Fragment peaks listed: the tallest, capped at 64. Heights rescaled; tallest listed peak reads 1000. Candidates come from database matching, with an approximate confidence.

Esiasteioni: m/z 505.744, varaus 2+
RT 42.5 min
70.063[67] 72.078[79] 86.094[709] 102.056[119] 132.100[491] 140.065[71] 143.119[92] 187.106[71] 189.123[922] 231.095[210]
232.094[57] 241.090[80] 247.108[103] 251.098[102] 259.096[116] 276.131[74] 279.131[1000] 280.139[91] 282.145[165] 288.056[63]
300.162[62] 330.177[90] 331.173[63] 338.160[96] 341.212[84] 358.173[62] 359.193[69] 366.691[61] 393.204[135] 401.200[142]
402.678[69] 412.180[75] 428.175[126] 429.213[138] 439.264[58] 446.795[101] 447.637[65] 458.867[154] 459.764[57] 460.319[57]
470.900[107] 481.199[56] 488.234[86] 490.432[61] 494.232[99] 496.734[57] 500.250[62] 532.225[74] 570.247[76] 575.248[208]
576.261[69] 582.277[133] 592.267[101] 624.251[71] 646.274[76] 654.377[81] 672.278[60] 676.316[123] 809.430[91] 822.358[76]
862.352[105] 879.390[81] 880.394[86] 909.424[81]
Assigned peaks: 72.078 -> imm(V) | 86.094 -> imm(L/I) | 102.056 -> imm(E) | 132.100 -> y1 | 189.123 -> y2 | 231.095 -> int. TE | 241.090 -> b3-H2O | 330.177 -> a4 | 358.173 -> b4 | 401.200 -> y4-H2O | 412.180 -> b5-NH3 | 429.213 -> b5 | 496.734 -> precursor-H2O++ | 575.248 -> b6-NH3 | 582.277 -> y5 | 592.267 -> b6 | 822.358 -> b8 | 862.352 -> b9-NH3 | 879.390 -> b9 | 880.394 -> b9 M+1
Suggested sequence: NSGVAYTEGL, probability 0.99
Modified residues: none
Calculated monoisotopic mass: 1009.4716 Da
Intensity explained: 46%
Observed mass: 1009.473 Da
Order not fixed by the main ion series: N1-V4, T7-E8

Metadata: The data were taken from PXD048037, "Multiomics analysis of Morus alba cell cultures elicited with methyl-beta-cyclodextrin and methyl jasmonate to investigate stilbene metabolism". Sample species: Morus alba. Sample details: material: suspension culture cells; extract: total protein, phenol extraction, tryptic digest; treatment: control (unelicited); time: 72 h. Digestion of the proteins employed trypsin. The instrument was 6550 iFunnel Q-TOF LC/MS, and the fragmentation method was CID.